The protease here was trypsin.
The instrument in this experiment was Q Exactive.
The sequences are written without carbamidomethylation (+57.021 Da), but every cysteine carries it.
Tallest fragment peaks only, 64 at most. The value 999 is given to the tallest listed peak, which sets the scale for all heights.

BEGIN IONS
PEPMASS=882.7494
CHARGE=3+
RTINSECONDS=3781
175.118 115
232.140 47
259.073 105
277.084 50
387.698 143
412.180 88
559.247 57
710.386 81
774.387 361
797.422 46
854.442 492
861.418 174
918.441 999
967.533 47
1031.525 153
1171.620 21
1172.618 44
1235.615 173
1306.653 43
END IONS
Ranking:
* EM[Oxidation]YDKPANEFVAGFIGSPAM[Oxidation]NLGR, probability 90%
PTMs: oxidation on M2 and oxidation on M20
Chemical formula: C116H176N30O37S2
Intensity explained: 99%
Bond coverage: 9 of 23
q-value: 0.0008
Measured neutral mass: 2645.226 Da
Residues the ladder does not order: E1-M2, Y3-V11, G13-F14, P18-L22
Marked peaks: 175.118 y1, 232.140 y2, 259.073 b2-18, 277.084 b2, 387.698 y7(2+), 412.180 PANE internal, 559.247 PANEF internal, 710.386 y7-64, 774.387 y7, 797.422 y8-64, 854.442 y9-64, 861.418 y8, 918.441 y9, 967.533 y10-64, 1031.525 y10, 1171.620 y12-64, 1235.615 y12, 1306.653 y13